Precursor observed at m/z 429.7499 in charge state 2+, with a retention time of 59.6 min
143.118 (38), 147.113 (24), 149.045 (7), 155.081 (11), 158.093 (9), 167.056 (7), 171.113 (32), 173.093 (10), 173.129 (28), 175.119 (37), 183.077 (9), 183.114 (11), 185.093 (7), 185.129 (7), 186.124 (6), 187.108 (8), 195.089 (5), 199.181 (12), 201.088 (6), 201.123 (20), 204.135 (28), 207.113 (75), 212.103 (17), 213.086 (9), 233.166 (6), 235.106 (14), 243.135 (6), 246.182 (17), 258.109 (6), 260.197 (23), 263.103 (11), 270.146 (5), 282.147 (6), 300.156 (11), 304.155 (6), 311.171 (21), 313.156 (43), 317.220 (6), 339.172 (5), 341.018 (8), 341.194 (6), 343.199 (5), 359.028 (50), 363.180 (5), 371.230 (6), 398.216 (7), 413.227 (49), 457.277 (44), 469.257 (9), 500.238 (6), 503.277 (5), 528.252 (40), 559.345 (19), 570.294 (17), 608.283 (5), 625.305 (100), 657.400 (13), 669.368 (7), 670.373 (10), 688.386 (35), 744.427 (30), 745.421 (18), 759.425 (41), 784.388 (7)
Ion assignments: 143.118 is a2; 147.113 is y1; 171.113 is b2; 258.109 is internal AEG; 260.197 is y2; 282.147 is b3-H2O; 300.156 is b3; 371.230 is y3-H2O; 559.345 is y5; 670.373 is y6-H2O; 688.386 is y6; 759.425 is y7
Top candidate: VAEGLELK (0.99)
Matched intensity: 22%
Backbone bonds with an ion: 5 of 7
Organism: Rattus norvegicus

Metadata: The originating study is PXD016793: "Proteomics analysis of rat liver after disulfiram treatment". The sample material stems from Rattus norvegicus. Experimental condition: strain: Sprague-Dawley; material: liver; treatment: disulfiram; dose: 100 mg/kg body weight; medium: standard diet; time: 12 weeks. Proteins were digested with trypsin. Acquisition: HCD on Q Exactive.